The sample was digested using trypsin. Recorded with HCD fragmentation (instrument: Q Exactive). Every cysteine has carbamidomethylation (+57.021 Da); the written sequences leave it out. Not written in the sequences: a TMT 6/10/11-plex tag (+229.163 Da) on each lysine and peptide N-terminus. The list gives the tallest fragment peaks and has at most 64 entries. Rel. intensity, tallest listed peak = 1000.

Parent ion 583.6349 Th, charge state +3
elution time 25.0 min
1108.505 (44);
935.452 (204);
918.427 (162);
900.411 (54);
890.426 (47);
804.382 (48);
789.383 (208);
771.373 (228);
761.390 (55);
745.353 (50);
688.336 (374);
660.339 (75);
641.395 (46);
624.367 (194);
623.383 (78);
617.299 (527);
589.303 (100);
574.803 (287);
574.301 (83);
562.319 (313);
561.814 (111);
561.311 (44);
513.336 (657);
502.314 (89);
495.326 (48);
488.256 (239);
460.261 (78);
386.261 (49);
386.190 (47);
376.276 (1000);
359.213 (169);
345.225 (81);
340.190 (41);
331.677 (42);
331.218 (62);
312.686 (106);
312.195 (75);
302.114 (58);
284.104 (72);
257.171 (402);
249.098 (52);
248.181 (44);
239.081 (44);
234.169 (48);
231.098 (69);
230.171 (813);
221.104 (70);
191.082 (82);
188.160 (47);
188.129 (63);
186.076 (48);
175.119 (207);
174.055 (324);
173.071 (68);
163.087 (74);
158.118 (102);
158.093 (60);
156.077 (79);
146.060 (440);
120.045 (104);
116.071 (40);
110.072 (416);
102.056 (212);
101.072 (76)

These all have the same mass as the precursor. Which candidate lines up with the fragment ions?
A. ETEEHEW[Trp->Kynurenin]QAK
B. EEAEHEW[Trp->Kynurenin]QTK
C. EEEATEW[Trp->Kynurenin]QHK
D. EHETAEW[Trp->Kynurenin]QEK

Option C, EEEATEW[Trp->Kynurenin]QHK. Matches (b and y ions) = 4 for A, 4 for B, 11 for C and 2 for D.

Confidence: good
Fragment ions: 376.276 y1+ | 230.171 intact tag | 513.336 y2+ | 617.299 b3+ | 110.072 imm(H) | 257.171 y2++ | 688.336 b4+ | 488.256 b2+ | 771.373 b5-H2O+ | 102.056 imm(E) | 789.383 b5+ | 624.367 y3-NH3+ | 359.213 b1+ | 918.427 b6+ | 312.686 y3-NH3++ | 589.303 a3+ | 623.383 y3-H2O+ | 460.261 a2+ | 101.072 imm(Q) | 660.339 a4+ | 231.098 int(TE) | 331.218 a1+ | 761.390 a5+ | 900.411 b6-H2O+ | 495.326 y2-H2O+ | 890.426 a6+ | 641.395 y3+ | 1108.505 b7+